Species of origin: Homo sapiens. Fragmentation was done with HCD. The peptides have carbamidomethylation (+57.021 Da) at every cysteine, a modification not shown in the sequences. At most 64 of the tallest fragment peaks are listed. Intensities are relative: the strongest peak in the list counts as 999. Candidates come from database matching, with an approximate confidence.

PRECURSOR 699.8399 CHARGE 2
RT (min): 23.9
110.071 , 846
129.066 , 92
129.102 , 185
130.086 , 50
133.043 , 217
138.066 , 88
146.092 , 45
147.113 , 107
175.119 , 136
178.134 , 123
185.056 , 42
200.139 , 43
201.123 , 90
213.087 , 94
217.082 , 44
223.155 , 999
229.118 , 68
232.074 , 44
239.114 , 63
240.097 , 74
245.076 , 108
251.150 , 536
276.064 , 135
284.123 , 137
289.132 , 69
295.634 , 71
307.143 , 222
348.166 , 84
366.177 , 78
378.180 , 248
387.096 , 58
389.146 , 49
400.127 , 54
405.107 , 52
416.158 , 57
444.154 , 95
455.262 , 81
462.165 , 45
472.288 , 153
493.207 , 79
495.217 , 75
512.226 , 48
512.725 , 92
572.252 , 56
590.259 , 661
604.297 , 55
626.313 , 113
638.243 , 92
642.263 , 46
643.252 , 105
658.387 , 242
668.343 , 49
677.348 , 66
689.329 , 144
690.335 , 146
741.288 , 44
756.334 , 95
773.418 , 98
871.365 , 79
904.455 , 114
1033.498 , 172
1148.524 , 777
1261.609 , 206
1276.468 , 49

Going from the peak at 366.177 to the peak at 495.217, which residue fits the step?
gap=129.040; residue=glutamate (E); residue mass=129.043

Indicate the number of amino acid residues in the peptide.
12 residues long.

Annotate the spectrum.
y1 +R 175.119, y4 +PTV 472.288, y6 +SV 658.387, y7 +D 773.418, y8 +M 904.455, y9 +E 1033.498, y10 +D 1148.524, y11 +I 1261.609, b2 +HI 251.150, b3 +D 366.177, b4 +E 495.217, b6 +MD 741.288, b9 2+ +SVP 512.725, y4-NH3 455.262, b3-H2O 348.166, a2 223.155, TV internal 201.123, DE-CO internal 217.082, ID internal 229.118, DE internal 245.076, H immonium 110.071

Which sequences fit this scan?
1. HIDEMDSVPTVR (0.99)
Probably co-isolated: QQCKDIDECDIVPDACK/3 at m/z 698.64, with y1 147.113, y2 307.143, y3 378.180, y4 493.207, y5 590.259, y6 689.329